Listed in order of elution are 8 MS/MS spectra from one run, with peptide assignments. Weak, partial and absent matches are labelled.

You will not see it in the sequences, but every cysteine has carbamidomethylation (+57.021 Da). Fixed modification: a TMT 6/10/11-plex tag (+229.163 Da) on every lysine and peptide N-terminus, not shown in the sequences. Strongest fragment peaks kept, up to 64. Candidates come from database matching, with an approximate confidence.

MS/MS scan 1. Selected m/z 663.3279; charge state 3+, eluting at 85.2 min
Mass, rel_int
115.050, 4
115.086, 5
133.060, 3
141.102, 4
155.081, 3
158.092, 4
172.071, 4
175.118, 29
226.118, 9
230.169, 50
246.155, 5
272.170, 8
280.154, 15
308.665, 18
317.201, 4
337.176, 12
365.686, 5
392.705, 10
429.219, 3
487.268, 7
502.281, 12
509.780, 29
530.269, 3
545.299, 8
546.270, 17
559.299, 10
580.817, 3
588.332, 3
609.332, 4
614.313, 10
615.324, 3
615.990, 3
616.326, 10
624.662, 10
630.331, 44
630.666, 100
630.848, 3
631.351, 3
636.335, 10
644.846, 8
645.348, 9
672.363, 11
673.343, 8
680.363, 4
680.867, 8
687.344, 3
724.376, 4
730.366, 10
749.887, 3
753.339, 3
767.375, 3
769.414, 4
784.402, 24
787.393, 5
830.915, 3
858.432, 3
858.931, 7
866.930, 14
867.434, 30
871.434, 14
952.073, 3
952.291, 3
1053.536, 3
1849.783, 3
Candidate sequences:
  SGGDKDAAGAAT[Phospho]GGSAR at M+1 (55%)
  SGGDKDAAGAATGGS[Phospho]AR at M+1 (40%)
Same sequence; the site is what is uncertain.
Interpreted peaks under the best match: y1 (175.12) | y2 (246.16) | b1 (317.20) | b4 (546.27) | b6(2+) (509.78) | b7(2+) (545.30) | b8(2+) (580.82) | b9(2+) (609.33) | b10(2+) (644.85) | b11(2+) (680.36) | y1-NH3 (158.09) | y5-H2O (429.22) | y6-H3PO4 (530.27) | y11-H3PO4 (871.43) | y13-H3PO4(2+) (672.36) | b10-NH3(2+) (636.34) | prec-H3PO4(3+) (630.33) | cleaved tag (230.17) | prec-H3PO4(3+) 13C (630.67) | b10(2+) 13C (645.35) | b11(2+) 13C (680.87)

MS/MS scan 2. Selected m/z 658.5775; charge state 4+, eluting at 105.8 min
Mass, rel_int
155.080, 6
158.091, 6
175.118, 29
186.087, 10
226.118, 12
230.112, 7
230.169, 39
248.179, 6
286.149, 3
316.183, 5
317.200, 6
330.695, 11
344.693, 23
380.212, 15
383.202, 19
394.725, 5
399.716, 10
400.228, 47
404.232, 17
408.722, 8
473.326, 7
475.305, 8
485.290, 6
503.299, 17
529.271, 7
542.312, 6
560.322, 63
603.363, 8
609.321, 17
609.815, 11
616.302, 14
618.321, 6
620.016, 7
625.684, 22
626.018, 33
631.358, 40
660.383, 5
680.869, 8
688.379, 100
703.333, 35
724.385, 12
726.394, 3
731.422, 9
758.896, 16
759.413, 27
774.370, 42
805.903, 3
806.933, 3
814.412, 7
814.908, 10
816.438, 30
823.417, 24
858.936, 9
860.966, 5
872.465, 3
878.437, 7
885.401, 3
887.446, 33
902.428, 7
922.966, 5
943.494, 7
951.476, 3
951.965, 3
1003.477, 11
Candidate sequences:
  SSVGAGAGAES[Phospho]SKTQASSEPQR at M+1 (80%)
  SSVGAGAGAESS[Phospho]KTQASSEPQR at M+1 (15%)
Same sequence; the site is what is uncertain.
Interpreted peaks under the best match: y1 (175.12) | y3 (400.23) | y4 (529.27) | y5 (616.30) | y6 (703.33) | y7 (774.37) | y8 (902.43) | y9 (1003.48) | y10(2+) (680.87) | y11(2+) (724.39) | b1 (317.20) | b2 (404.23) | b3 (503.30) | b4 (560.32) | b5 (631.36) | b6 (688.38) | b7 (759.41) | b8 (816.44) | y1-NH3 (158.09) | y2-NH3 (286.15) | y3-NH3 (383.20) | y8-NH3 (885.40) | y12-H3PO4(2+) (758.90) | y13-H3PO4(2+) (823.42) | y14-H3PO4(2+) (858.94) | y15-H3PO4(2+) (887.45) | y16-H3PO4(2+) (922.97) | y17-H3PO4(2+) (951.48) | b3-H2O (485.29) | b4-H2O (542.31) | a3 (475.31) | a5 (603.36) | a6 (660.38) | a7 (731.42) | internal GAG (186.09) | internal PQ (226.12) | internal TQ (230.11) | cleaved tag (230.17)

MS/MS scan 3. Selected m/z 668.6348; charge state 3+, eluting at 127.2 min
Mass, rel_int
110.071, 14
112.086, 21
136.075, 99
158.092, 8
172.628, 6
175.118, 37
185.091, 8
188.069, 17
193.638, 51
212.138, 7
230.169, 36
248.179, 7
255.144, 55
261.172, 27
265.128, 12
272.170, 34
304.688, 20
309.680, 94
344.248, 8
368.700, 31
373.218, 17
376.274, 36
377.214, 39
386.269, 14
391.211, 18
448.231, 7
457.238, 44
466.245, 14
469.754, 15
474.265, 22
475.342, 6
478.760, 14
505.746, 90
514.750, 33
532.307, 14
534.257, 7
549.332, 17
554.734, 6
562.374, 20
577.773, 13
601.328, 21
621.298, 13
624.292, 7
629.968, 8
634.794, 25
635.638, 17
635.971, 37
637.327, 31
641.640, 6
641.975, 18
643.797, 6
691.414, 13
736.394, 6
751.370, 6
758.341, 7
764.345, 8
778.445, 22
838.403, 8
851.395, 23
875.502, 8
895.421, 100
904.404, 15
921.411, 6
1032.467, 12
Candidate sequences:
  RYSY[Phospho]GGN[Deamidated]GSNYTTPR at M+1 (55%)
  RYS[Phospho]YGGNGSNYTTPR at M+2 (35%)
Interpreted peaks under the best match: y1 (175.12) | y2 (272.17) | y3 (373.22) | y4 (474.27) | y5 (637.33) | y6 (751.37) | y7 (838.40) | y8 (895.42) | b1 (386.27) | b1(2+) (193.64) | b2 (549.33) | b7(2+) (554.73) | y1-NH3 (158.09) | y2-NH3 (255.14) | y4-NH3 (457.24) | b2-NH3 (532.31) | b3-H2O(2+) (309.68) | prec-H3PO4(3+) (635.64) | imm R-NH3 (112.09) | imm Y (136.08) | cleaved tag (230.17) | prec-H3PO4(3+) 13C (635.97)

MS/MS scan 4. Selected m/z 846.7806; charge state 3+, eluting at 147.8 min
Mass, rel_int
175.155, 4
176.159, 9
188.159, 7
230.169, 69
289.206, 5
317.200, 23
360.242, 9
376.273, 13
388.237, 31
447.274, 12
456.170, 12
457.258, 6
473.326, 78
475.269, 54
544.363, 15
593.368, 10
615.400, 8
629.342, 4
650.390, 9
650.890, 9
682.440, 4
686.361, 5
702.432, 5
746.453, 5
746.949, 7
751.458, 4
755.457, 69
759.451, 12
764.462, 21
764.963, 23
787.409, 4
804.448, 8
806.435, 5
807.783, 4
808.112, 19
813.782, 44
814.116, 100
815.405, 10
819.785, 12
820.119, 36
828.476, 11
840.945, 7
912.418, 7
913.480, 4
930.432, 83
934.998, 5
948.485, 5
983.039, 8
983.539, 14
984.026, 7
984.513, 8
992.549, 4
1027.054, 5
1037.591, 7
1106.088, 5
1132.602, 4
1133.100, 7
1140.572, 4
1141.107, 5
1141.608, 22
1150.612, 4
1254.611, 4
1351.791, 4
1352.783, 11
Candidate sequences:
  SASPGGEDPLNKS[Phospho]GSAAPK at M+1 (99%)
Interpreted peaks: y1 (376.27) | y2 (473.33) | y3 (544.36) | y4 (615.40) | y5 (702.43) | y6 (759.45) | y11(2+) (804.45) | b1 (317.20) | b2 (388.24) | b3 (475.27) | b5 (629.34) | b6 (686.36) | b7 (815.41) | b8 (930.43) | b10 (1140.57) | b11 (1254.61) | b12(2+) (806.44) | y7-H3PO4 (828.48) | y8-H3PO4(2+) (593.37) | y9-H3PO4(2+) (650.39) | y11-H3PO4(2+) (755.46) | y16-H3PO4(2+) (983.04) | b3-H2O (457.26) | b8-H2O (912.42) | b13-H3PO4(2+) (840.95) | b16-H3PO4(2+) (948.49) | a1 (289.21) | a2 (360.24) | a3 (447.27) | a7 (787.41) | prec-H3PO4(3+) (813.78) | internal PGGED (456.17) | internal PLNK (682.44) | cleaved tag (230.17) | y9-H3PO4(2+) 13C (650.89) | prec-H3PO4(3+) 13C (814.12) | y16-H3PO4(2+) 13C (983.54)

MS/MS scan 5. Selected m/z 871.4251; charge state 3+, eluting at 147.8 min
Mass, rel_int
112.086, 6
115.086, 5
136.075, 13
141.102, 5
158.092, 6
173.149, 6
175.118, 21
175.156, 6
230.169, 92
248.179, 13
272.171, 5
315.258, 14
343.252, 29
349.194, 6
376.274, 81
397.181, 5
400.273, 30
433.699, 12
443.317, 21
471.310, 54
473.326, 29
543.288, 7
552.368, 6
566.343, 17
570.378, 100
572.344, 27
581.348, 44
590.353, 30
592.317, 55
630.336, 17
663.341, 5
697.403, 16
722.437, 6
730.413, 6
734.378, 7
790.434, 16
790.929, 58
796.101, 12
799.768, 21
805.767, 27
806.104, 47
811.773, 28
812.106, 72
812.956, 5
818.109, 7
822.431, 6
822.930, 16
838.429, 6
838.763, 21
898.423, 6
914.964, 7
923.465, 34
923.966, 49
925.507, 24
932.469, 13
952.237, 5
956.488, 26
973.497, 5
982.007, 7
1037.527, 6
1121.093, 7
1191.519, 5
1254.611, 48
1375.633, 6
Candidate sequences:
  LGAPEGSDGSAT[Phospho]PPRAST[Phospho]PPK at M+1 (45%)
  LGAPEGSDGS[Phospho]ATPPRAST[Phospho]PPK at M+1 (25%)
  LGAPEGSDGSAT[Phospho]PPRAS[Phospho]TPPK at M+1 (10%)
  LGAPEGS[Phospho]DGSATPPRAST[Phospho]PPK at M+1 (10%)
Same sequence; the site is what is uncertain.
Interpreted peaks under the best match: y1 (376.27) | y2 (473.33) | y3 (570.38) | y5 (838.43) | y9(2+) (630.34) | b1 (343.25) | b2 (400.27) | b3 (471.31) | b5 (697.40) | b8 (956.49) | y3-H2O (552.37) | y9-H3PO4(2+) (581.35) | b12-H3PO4 (1254.61) | a1 (315.26) | a3 (443.32) | imm R-NH3 (112.09) | cleaved tag (230.17)

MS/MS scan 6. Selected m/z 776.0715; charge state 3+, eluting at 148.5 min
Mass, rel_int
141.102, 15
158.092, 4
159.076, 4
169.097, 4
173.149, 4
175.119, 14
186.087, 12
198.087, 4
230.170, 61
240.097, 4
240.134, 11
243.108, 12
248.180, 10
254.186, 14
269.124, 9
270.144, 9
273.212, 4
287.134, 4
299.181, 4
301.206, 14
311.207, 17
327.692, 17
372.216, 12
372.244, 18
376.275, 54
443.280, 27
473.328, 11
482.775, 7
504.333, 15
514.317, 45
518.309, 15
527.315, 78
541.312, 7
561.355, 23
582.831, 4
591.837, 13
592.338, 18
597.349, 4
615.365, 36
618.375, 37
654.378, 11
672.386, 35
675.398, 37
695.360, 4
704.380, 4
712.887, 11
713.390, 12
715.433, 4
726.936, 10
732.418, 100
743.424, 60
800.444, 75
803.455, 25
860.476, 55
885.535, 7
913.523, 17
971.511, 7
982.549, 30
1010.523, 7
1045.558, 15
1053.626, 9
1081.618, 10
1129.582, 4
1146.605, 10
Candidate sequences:
  AAAATGAGLS[Phospho]VTGQGAGGGGQK at M+1 (99%)
Interpreted peaks: y1 (376.28) | y2 (504.33) | y3 (561.36) | y4 (618.38) | y5 (675.40) | y6 (732.42) | y7 (803.46) | y8 (860.48) | y10 (1045.56) | y11 (1146.61) | b1 (301.21) | b2 (372.24) | b3 (443.28) | b4 (514.32) | b5 (615.37) | b6 (672.39) | b7 (743.42) | b8 (800.44) | b9 (913.52) | y9-NH3 (971.51) | y11-NH3 (1129.58) | b5-H2O (597.35) | b6-H2O (654.38) | b10-H3PO4 (982.55) | b11-H3PO4 (1081.62) | a1 (273.21) | a7 (715.43) | a9 (885.54) | internal GQ-CO (158.09) | internal TG (159.08) | internal GQ (186.09) | internal GQG (243.11) | internal TGQ-H2O (269.12) | internal TGQ (287.13) | cleaved tag (230.17)

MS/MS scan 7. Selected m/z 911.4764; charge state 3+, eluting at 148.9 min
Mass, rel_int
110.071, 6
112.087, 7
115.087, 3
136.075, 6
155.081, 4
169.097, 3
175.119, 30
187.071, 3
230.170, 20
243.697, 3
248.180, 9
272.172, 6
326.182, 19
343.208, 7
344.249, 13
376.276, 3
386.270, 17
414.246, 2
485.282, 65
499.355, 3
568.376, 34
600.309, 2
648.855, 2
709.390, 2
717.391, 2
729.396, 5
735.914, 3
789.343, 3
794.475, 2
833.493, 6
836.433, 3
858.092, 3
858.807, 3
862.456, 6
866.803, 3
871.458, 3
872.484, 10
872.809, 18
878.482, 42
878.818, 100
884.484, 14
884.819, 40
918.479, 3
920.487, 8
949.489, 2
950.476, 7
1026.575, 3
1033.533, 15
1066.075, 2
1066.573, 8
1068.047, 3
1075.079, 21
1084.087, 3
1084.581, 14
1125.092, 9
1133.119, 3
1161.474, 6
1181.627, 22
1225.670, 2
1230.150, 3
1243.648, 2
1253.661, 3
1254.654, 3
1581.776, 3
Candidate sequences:
  RLS[Phospho]PETSNLSRPGSAAVVDAAPAR at M+1 (98%)
Interpreted peaks: y1 (175.12) | y3 (343.21) | y4 (414.25) | y5 (485.28) | y6 (600.31) | y12 (1084.58) | y13 (1181.63) | y19(2+) (920.49) | y21(2+) (1033.53) | b1 (386.27) | b2 (499.36) | y3-NH3 (326.18) | y22-H3PO4(2+) (1068.05) | b3-H3PO4 (568.38) | b5-H3PO4 (794.48) | b10-H3PO4(2+) (648.86) | b19-H3PO4(2+) (1075.08) | prec-H3PO4(3+) (878.48) | internal PG (155.08) | internal AP (169.10) | internal DA (187.07) | imm R-NH3 (112.09) | cleaved tag (230.17) | prec-H3PO4(3+) 13C (878.82)

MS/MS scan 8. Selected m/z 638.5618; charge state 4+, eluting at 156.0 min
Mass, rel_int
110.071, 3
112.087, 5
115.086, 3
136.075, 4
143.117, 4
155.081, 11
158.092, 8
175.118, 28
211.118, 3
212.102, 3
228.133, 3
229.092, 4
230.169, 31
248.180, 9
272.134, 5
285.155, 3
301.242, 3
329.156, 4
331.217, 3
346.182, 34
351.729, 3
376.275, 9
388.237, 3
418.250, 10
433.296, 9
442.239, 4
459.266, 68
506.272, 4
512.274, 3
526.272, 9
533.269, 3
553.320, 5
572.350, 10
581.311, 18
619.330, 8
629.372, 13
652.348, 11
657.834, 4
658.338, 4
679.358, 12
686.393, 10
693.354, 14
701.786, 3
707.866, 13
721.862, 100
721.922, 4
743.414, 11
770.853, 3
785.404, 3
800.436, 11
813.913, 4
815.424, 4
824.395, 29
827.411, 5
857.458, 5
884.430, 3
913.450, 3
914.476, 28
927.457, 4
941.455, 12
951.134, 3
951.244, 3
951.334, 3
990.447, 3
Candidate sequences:
  TSYAGN[Deamidated]ARPPS[Phospho]AGPGGGGGGILGNR (90%)
Interpreted peaks: y1 (175.12) | y3 (346.18) | y4 (459.27) | y5 (572.35) | y6 (629.37) | y7 (686.39) | y8 (743.41) | y9 (800.44) | y10 (857.46) | y11 (914.48) | y12(2+) (506.27) | b1 (331.22) | b2 (418.25) | b3 (581.31) | b4 (652.35) | b6 (824.40) | b8(2+) (526.27) | b13(2+) (770.85) | b20(2+) (990.45) | y1-NH3 (158.09) | y2-NH3 (272.13) | y3-NH3 (329.16) | y4-NH3 (442.24) | y19-H3PO4(2+) (815.42) | b11-H3PO4(2+) (657.83) | b12-H3PO4(2+) (693.35) | b13-H3PO4(2+) (721.86) | b16-H3PO4(2+) (827.41) | b18-H3PO4(2+) (884.43) | b20-H3PO4(2+) (941.46) | a3 (553.32) | internal GP (155.08) | internal GPG (212.10) | internal GGI (228.13) | internal GGGG (229.09) | internal LGN (285.16) | imm R-NH3 (112.09) | imm Y (136.08) | cleaved tag (230.17) | b11-H3PO4(2+) 13C (658.34)

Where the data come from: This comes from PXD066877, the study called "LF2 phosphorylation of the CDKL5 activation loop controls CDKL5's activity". Source organism: Chlamydomonas reinhardtii. Recorded for this sample: method: TMT 6-plex, Q Exactive Plus. Digestion protease: trypsin. Ion dissociation was performed by HCD.